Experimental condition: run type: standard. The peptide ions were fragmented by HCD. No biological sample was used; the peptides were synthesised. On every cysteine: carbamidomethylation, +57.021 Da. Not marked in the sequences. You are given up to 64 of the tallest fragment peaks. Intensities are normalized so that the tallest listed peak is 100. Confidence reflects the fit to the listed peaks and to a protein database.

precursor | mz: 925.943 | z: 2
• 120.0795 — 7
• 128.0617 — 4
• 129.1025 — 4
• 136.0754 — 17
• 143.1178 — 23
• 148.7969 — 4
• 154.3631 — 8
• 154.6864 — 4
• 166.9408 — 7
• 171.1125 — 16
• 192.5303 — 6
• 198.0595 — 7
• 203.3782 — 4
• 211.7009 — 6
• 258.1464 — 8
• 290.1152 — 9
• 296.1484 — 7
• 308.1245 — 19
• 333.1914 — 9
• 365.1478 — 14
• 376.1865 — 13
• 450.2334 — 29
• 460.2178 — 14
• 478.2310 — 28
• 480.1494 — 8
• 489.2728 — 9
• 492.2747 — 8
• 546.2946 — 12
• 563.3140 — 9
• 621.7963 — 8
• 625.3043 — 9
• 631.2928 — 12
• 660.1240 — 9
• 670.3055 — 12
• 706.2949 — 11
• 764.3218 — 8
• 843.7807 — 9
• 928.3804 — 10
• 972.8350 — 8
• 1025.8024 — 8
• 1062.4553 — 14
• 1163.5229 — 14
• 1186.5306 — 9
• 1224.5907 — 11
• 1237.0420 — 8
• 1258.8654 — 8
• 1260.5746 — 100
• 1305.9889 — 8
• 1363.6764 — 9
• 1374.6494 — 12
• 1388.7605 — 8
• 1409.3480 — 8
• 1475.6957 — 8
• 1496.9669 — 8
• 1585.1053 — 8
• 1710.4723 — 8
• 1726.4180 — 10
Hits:
* GISGYLPTLNEDEEWK [0.99]
Formula: C83H123N19O29 | Calculated monoisotopic mass: 1849.8734 Da | Share of listed intensity explained: 50% | Backbone bonds with an ion: 8 of 15 | Neutral mass: 1849.871 Da | Order taken from the database: G1-I2, G4-Y5, L9-E11, D12-E14, W15-K16
Peak assignments: 129.1025 y1-H2O; 136.0754 imm. Y; 143.1178 a2; 171.1125 b2; 258.1464 b3; 290.1152 int. SGY-H2O; 308.1245 int. SGY; 333.1914 y2; 450.2334 a5; 460.2178 b5-H2O; 478.2310 b5; 621.7963 y10-H2O++; 670.3055 int. PTLNED; 706.2949 y5; 1062.4553 y8; 1163.5229 y9; 1260.5746 y10